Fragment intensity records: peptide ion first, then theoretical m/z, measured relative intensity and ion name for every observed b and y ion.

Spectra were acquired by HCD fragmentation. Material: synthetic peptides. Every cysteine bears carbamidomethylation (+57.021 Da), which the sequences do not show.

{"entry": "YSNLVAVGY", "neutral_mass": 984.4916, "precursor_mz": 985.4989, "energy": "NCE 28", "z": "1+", "mz": [239.103, 338.171, 365.146, 478.230, 577.298, 648.335, 747.404, 804.425], "int": [14, 14, 27, 54, 57, 100, 35, 30], "ann": ["y_2", "y_3", "b_3", "b_4", "b_5", "b_6", "b_7", "b_8"]}

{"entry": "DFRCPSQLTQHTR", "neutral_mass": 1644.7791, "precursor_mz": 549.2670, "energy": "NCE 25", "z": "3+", "mz": [276.167, 321.670, 378.212, 382.163, 413.226, 446.193, 502.735, 541.284, 553.258, 579.234, 642.332, 755.416, 763.319, 883.474, 891.378], "int": [11, 22, 22, 11, 33, 22, 22, 56, 22, 22, 100, 44, 11, 11, 44], "ann": ["y_2", "y_5++", "y_6++", "b_6++", "y_3", "b_7++", "b_8++", "y_4", "b_9++", "b_4", "y_5", "y_6", "b_6", "y_7", "b_7"]}

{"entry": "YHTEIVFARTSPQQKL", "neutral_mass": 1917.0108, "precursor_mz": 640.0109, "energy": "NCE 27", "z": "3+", "mz": [132.102, 260.197, 301.130, 388.255, 402.177, 531.220, 613.367, 637.864, 653.333, 694.406, 743.372, 758.928, 765.889, 801.446, 809.452, 829.918, 1175.653], "int": [6, 19, 100, 3, 11, 6, 6, 8, 14, 6, 6, 17, 17, 8, 86, 11, 3], "ann": ["y_1", "y_2", "b_2", "y_3", "b_3", "b_4", "y_5", "y_11++", "b_11++", "y_12++", "b_6", "y_13++", "b_13++", "y_7", "y_14++", "b_14++", "y_10"]}

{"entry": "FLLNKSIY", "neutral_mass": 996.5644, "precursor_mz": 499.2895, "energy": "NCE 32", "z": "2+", "mz": [182.081, 261.160, 295.165, 374.244, 488.287, 510.292, 616.382, 624.335, 703.414, 737.419, 816.498, 850.503], "int": [100, 94, 23, 8, 9, 39, 11, 47, 42, 93, 9, 17], "ann": ["y_1", "b_2", "y_2", "b_3", "b_4", "y_4", "b_5", "y_5", "b_6", "y_6", "b_7", "y_7"]}